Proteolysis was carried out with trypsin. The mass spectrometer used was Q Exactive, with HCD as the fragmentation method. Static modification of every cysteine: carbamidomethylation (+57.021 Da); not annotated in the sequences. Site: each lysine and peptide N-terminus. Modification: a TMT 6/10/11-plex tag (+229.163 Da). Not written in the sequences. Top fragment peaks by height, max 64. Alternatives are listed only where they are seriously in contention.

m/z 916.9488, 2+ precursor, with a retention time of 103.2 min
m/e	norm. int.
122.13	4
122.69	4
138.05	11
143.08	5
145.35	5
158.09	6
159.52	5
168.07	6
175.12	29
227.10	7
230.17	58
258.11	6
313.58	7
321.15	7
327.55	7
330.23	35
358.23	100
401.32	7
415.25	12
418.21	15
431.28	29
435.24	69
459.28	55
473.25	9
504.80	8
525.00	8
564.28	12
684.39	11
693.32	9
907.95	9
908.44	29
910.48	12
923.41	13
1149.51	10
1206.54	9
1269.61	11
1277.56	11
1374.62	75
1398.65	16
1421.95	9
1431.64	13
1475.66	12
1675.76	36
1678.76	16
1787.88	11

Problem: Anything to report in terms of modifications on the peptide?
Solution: No modifications to list.

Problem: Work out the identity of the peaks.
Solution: 358.23: b(1), 1374.62: y(12), 435.24: y(3), 230.17: whole tag, 459.28: b(2), 330.23: a(1), 431.28: a(2), 175.12: y(1), 908.44: prec-NH3++, 1398.65: b(11), 418.21: y(3)-NH3, 923.41: y(7), 564.28: y(4), 1475.66: y(13), 910.48: b(7), 684.39: b(5), 1269.61: b(10), 1277.56: y(11), 1149.51: y(9), 1206.54: y(10), 693.32: y(5), 907.95: prec-H2O++, 321.15: y(2)-NH3, 227.10: internal-PE, 158.09: y(1)-NH3

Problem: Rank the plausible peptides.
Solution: {"QTPAGPETEEEPYR": "99%"}